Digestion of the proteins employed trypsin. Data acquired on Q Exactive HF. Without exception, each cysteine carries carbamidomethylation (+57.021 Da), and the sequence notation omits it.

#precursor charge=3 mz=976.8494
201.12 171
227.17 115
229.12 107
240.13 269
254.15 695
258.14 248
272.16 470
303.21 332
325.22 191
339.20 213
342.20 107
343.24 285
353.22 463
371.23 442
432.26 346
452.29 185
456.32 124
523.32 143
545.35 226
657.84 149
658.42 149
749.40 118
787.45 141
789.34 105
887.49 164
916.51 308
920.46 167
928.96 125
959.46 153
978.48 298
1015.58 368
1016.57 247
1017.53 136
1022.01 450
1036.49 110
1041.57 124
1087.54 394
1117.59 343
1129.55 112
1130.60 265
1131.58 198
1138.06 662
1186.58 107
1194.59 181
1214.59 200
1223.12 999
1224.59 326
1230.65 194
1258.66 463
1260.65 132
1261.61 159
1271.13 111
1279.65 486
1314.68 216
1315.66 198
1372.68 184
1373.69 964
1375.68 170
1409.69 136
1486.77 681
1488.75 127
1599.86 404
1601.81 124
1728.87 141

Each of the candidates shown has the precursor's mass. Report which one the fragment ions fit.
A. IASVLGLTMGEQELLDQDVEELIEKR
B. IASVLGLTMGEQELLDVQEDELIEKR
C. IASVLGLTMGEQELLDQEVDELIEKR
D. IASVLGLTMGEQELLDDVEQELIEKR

A (IASVLGLTMGEQELLDQDVEELIEKR). b and y ions matched to peaks: 22 for A, 19 for B, 20 for C and 19 for D.

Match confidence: almost certain, 99%
Annotated peaks: 303.21 = y2 +KR, 432.26 = y3 +E, 545.35 = y4 +I, 658.42 = y5 +L, 787.45 = y6 +E, 916.51 = y7 +E, 1015.58 = y8 +V, 1130.60 = y9 +D, 1258.66 = y10 +Q, 1373.69 = y11 +D, 1486.77 = y12 +L, 1599.86 = y13 +L, 1728.87 = y14 +E, 1022.01 = y17 2+ +GEQ, 1087.54 = y18 2+ +M, 1138.06 = y19 2+ +T, 1194.59 = y20 2+ +L, 1223.12 = y21 2+ +G, 1279.65 = y22 2+ +L, 1372.68 = y24 2+ +SV, 272.16 = b3 +IAS, 371.23 = b4 +V, 920.46 = y15-NH3 2+, 1129.55 = y19-NH3 2+, 1214.59 = y21-NH3 2+, 1271.13 = y22-NH3 2+, 254.15 = b3-H2O, 353.22 = b4-H2O, 523.32 = b6-H2O, 343.24 = a4, 201.12 = internal LD-CO, 227.17 = internal LL, 229.12 = internal LD, 240.13 = internal EK-H2O, 258.14 = internal EK, 342.20 = internal LLD